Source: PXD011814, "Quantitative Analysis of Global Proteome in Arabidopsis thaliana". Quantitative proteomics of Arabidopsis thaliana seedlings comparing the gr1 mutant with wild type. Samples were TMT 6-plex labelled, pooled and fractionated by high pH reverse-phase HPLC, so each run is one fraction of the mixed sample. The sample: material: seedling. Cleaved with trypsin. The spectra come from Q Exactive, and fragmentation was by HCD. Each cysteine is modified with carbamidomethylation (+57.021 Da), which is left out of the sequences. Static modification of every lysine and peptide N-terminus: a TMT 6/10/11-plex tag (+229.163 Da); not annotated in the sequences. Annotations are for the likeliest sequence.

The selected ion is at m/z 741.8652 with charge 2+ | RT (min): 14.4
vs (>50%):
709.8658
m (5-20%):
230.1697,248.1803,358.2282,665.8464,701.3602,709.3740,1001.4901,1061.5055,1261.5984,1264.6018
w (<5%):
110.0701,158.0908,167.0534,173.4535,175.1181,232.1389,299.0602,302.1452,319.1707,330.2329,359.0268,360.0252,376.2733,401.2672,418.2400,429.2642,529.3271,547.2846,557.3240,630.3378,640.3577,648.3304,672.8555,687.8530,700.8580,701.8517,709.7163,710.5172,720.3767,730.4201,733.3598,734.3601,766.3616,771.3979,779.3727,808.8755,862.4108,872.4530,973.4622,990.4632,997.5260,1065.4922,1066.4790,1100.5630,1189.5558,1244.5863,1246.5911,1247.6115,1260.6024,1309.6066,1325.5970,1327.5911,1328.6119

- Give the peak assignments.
  y_1 +R at 175.1181; y_2 +G at 232.1389; y_3 +S at 319.1707; y_4 +V at 418.2400; y_5 +E at 547.2846; y_6 +T at 648.3304; y_7 +M at 779.3727; b_1 +Q at 358.2282; b_2 +A at 429.2642; b_3 +Q at 557.3240; b_7 at 1065.4922; y_1-NH3 at 158.0908; y_3-NH3 at 302.1452; y_8-CH4SO at 862.4108; y_9-CH4SO at 990.4632; y_10-CH4SO at 1061.5055; b_4-CH4SO at 640.3577; b_5-CH4SO at 771.3979; b_6-CH4SO at 872.4530; b_7-CH4SO at 1001.4901; b_8-CH4SO at 1100.5630; a_1 at 330.2329; a_2 at 401.2672; a_3 at 529.3271; precursor-CH4SO(2+) at 709.8658; precursor-NH3(2+) at 733.3598; tag ion at 230.1697

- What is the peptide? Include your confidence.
  QAQM(ox)MTEVSGR
Confidence: 0.95
Alternatives: QAQMM(ox)TEVSGR 0.05

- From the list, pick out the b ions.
  b1, b2, b3 and b7.